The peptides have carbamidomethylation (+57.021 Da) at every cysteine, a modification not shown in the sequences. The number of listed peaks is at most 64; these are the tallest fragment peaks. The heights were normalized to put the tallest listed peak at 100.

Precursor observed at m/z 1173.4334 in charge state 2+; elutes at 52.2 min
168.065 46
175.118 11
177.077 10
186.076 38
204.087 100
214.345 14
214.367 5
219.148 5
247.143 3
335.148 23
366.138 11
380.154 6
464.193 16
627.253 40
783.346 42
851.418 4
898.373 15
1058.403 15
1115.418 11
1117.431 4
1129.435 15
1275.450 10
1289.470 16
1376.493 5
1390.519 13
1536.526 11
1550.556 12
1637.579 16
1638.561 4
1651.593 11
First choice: VFGEDM(+15.99)TCTCACDGVYECR [0.99]
Elemental formula: C92H140N26O36S5
Matched intensity: 45%
Bonds covered: 13 of 18
From protein: Uncharacterized protein (DPMN_031324, A0A9D4RH80)
Location: 1704-1722
Organism: Dreissena polymorpha
What each peak is: y1+ 175.118, a2+ 219.148, b2+ 247.143, y2+ 335.148, y3+ 464.193, y4+ 627.253, y6+ 783.346, y7+ 898.373, y8+ 1058.403, y9+ 1129.435, y10+ 1289.470, y11+ 1390.519, y12+ 1550.556, y13+ 1651.593

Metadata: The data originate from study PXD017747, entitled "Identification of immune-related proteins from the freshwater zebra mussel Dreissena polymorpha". The material is from Dreissena polymorpha. Proteins were cut into peptides with trypsin. The mass spectrometer used for acquisition was Q Exactive HF.